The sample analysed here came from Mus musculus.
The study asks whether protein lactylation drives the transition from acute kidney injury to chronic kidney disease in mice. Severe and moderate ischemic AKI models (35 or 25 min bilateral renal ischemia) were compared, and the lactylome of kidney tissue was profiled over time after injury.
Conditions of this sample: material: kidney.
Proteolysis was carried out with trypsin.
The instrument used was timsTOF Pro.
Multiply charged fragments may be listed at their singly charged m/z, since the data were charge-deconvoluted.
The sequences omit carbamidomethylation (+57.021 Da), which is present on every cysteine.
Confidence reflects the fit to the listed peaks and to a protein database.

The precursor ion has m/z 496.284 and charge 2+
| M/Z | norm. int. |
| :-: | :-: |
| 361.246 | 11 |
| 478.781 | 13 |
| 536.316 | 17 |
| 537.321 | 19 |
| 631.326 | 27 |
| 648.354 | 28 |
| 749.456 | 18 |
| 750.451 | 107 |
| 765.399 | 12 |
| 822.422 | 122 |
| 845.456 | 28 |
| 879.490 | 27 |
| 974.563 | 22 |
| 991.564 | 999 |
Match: QNKM(ox)LK(hib)K, weak
Peak labels:
361.246	y2+
749.456	y5+
631.326	b5+
845.456	b6+
991.564	p+